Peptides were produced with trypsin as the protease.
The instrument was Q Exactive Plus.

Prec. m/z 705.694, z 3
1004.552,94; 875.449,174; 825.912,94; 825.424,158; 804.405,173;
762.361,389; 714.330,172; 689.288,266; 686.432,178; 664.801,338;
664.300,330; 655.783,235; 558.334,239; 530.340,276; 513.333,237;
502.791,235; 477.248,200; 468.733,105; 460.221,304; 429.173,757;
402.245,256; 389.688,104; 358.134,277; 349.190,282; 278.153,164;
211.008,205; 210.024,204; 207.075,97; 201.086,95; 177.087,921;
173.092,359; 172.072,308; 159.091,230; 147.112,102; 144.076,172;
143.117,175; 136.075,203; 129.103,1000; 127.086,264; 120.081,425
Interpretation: [Carbamyl]-QQGHRQWFTDVKITGISA 0.40
Peaks accounted for: 120.08 (imm F), 144.08 (a1+), 159.09 (imm W), 172.07 (b1+), 177.09 (y2+), 389.69 (b6++), 655.78 (b10-NH3++), 664.30 (b10++), 664.80 (b10++ M+1), 825.42 (b13-H2O++), 825.91 (b13-NH3++)